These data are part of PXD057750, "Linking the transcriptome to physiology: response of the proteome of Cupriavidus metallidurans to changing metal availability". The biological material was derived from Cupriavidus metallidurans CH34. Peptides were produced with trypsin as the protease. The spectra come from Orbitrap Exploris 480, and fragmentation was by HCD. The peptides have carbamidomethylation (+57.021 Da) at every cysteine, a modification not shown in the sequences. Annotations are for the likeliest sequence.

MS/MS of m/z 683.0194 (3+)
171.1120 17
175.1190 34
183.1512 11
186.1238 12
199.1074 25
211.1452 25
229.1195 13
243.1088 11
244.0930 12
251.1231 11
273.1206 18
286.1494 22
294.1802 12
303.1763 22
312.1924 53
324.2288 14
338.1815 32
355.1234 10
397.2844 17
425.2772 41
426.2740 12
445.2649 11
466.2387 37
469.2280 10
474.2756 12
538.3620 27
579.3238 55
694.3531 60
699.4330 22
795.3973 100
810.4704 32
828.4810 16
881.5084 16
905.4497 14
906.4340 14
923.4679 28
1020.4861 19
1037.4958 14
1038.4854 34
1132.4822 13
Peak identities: 175.1190 [y1]; 303.1763 [y2]; 466.2387 [y3]; 579.3238 [y4]; 694.3531 [y5]; 795.3973 [y6]; 923.4679 [y7]; 1037.4958 [y8]; 199.1074 [b2]; 312.1924 [b3]; 425.2772 [b4]; 538.3620 [b5]; 810.4704 [b8]; 881.5084 [b9]; 286.1494 [y2-NH3]; 905.4497 [y7-H2O]; 906.4340 [y7-NH3]; 1020.4861 [y8-NH3]; 294.1802 [b3-H2O]; 171.1120 [a2]; 211.1452 [internal PL]; 229.1195 [internal DL]; 243.1088 [internal NQ]; 244.0930 [internal EN]; 273.1206 [internal SGQ]; 324.2288 [internal PLI]
Rank 1: TPLIISGQAENQTDLYQR
Probability: 99%
Monoisotopic mass: 2046.0382 Da
Mass error: -0.9 ppm
Explained intensity: 77%
From protein: Protein translocase subunit SecA (secA, Q1LIN6)
Position in protein: 221-238
Precursor neutral mass: 2046.036 Da
Stretches of unproven order: T1-P2, S6-Q8